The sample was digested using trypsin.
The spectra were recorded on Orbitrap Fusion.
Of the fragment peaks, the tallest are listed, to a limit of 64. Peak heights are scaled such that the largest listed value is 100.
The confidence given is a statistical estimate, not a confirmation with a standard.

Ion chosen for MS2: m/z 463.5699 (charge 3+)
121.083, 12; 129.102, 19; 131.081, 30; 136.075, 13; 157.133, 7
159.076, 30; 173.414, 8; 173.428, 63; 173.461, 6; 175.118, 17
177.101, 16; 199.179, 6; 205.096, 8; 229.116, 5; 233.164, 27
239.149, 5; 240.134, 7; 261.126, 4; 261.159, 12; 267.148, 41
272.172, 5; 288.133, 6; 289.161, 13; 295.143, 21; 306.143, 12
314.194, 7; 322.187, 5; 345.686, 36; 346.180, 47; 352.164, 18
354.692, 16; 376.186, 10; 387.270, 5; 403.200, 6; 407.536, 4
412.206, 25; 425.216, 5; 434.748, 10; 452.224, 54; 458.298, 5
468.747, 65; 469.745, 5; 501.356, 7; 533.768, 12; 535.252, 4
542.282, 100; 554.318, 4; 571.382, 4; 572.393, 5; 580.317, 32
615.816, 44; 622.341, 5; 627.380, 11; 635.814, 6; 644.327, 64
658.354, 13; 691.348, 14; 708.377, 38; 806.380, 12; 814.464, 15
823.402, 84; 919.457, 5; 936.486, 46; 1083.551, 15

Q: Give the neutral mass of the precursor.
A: 1387.688 Da, which is the difference m/z − 1.00728 multiplied by 3.

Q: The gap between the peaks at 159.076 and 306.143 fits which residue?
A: The step is 147.067; phenylalanine (F) has residue mass 147.068 and matches it.

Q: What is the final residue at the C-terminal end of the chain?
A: The residue is arginine (R).

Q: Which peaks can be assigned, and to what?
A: 175.12 = y1 +R, 289.16 = y2 +N, 452.22 = y3 +Y, 580.32 = y4 +K, 708.38 = y5 +Q, 354.69 = y5 2+, 823.40 = y6 +D, 412.21 = y6 2+, 936.49 = y7 +L, 468.75 = y7 2+, 1083.55 = y8 +F, 542.28 = y8 2+, 615.82 = y9 2+ +F, 644.33 = y10 2+ +G, 159.08 = b2 +TG, 306.14 = b3 +F, 691.35 = y5-NH3, 346.18 = y5-NH3 2+, 806.38 = y6-NH3, 403.20 = y6-H2O 2+, 533.77 = y8-NH3 2+, 635.81 = y10-NH3 2+, 288.13 = b3-H2O, 919.46 = b8-H2O, 131.08 = a2, 177.10 = int GF-CO, 205.10 = int GF, 229.12 = int LD, 233.16 = int FL-CO, 261.16 = int FL, 267.15 = int FF-CO, 295.14 = int FF, 352.16 = int GFF, 376.19 = int FLD, 535.25 = int DQKY, 136.08 = Y immonium

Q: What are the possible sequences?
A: TGFFLDQKYNR (confidence 0.99)

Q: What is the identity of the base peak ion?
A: m/z 542.282 is identified as y8 2+, representing the last 8 residues (FLDQKYNR), charge 2+.